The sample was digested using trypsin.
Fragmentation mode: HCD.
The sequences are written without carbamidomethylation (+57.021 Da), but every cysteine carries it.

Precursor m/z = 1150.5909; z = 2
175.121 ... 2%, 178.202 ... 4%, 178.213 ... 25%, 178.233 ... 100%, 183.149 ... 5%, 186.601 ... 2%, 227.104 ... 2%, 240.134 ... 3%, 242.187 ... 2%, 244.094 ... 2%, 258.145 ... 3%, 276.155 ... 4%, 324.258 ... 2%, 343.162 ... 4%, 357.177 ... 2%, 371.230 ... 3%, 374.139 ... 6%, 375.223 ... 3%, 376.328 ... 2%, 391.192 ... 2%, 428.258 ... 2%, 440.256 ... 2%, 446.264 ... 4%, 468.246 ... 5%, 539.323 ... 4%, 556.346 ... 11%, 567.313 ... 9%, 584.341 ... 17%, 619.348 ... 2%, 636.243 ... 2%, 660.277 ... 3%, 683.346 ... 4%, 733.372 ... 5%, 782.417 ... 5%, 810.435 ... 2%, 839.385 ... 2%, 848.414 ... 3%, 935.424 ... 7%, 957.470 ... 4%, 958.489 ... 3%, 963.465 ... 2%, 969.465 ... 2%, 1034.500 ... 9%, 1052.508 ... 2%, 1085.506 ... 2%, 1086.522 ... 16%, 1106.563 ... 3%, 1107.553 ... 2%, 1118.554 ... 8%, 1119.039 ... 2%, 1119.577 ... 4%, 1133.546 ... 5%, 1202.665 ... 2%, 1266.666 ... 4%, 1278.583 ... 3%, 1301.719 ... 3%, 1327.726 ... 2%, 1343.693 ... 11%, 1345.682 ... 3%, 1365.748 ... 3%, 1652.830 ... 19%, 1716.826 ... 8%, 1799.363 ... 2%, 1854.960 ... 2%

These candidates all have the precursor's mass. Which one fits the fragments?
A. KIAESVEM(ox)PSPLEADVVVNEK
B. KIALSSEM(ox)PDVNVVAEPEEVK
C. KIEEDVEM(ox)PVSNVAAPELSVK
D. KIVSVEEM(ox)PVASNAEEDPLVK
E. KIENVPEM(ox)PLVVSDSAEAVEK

Choice E, KIENVPEM(ox)PLVVSDSAEAVEK. Matched b and y ions per candidate: 3 for A, 4 for B, 3 for C, 2 for D and 19 for E.

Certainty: secure, 99%
Labelled peaks:
- b2, 242.187
- y2-H2O, 258.145
- y2, 276.155
- ENV internal, 343.162
- IEN internal, 357.177
- b3, 371.230
- PEM(ox) internal, 374.139
- y3, 375.223
- y4-H2O, 428.258
- y4, 446.264
- b4-NH3, 468.246
- a5, 556.346
- b5-NH3, 567.313
- b5, 584.341
- PEM(ox)PLV internal, 683.346
- y7, 733.372
- b7, 810.435
- y8, 848.414
- y9, 935.424
- b8, 957.470
- b18(2+), 963.465
- y10, 1034.500
- y20(2+), 1086.522
- y11, 1133.546
- b11, 1266.666
- y13, 1343.693
- b12, 1365.748
- y16-CH4SO, 1652.830
- y16, 1716.826